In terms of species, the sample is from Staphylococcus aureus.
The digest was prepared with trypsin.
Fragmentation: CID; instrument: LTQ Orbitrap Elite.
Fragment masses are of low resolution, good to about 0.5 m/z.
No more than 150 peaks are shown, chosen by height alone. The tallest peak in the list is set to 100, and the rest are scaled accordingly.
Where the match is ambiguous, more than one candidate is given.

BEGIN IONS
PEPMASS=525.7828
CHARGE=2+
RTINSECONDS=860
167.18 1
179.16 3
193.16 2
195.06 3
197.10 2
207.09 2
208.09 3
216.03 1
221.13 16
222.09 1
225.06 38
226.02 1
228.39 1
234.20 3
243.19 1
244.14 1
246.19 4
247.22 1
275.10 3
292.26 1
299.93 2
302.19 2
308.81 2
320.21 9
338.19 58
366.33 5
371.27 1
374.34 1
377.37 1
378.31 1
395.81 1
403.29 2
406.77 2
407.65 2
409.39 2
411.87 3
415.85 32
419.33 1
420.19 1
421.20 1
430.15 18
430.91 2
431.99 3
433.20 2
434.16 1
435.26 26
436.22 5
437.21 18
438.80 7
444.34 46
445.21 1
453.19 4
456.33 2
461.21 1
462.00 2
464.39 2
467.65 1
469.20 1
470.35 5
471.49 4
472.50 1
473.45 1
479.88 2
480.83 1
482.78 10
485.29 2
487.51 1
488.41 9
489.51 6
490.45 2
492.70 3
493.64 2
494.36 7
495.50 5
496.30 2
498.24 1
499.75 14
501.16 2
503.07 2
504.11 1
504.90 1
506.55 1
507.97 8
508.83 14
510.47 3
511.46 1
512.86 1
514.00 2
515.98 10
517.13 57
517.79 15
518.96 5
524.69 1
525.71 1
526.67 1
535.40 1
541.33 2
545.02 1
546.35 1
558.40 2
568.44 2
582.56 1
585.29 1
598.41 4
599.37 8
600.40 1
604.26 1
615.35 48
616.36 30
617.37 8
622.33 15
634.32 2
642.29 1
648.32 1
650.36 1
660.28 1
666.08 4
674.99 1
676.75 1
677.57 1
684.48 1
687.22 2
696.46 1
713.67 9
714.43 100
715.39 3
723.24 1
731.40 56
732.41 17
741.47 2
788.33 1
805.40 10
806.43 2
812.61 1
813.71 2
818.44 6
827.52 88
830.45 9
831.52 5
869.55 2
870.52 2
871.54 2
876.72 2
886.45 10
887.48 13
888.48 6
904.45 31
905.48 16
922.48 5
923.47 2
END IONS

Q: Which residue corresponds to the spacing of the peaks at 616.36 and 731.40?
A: Difference 115.04, in line with aspartate (D) (residue mass 115.03).

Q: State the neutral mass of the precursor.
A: With 1.00728 as the proton mass, (m/z − 1.00728) × 2 = 1049.551 Da.

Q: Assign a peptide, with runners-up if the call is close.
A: YGVDQNKVK
P(correct): 99%

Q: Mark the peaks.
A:
m/z 517.13: precursor-H2O++
m/z 731.40: y6+
m/z 444.34: y8++
m/z 415.85: y7++
m/z 904.45: b8+
m/z 616.36: y5+
m/z 435.26: b4+
m/z 732.41: y6+ iso1
m/z 221.13: b2+
m/z 905.48: b8+ iso1
m/z 887.48: y8+
m/z 886.45: b8-H2O+
m/z 805.40: b7+
m/z 488.41: y4+
m/z 320.21: b3+
m/z 830.45: y7+
m/z 617.37: y5+ iso1
m/z 599.37: y5-NH3+
m/z 888.48: y8+ iso1
m/z 436.22: b4+ iso1
m/z 366.33: y6++
m/z 470.35: y4-H2O+
m/z 831.52: y7+ iso1
m/z 246.19: y2+
m/z 598.41: y5-H2O+
m/z 869.55: y8-H2O+
m/z 193.16: a2+
m/z 806.43: b7+ iso1
m/z 600.40: y5-NH3+ iso1

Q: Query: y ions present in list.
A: y2, y4, y5, y6, y7 and y8.

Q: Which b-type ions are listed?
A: b2, b3, b4, b7 and b8.

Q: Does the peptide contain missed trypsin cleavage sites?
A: 1 missed, following K7.

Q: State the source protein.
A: Type II NADH:quinone oxidoreductase (SAV0941, Q99VE0), residues 188 to 196.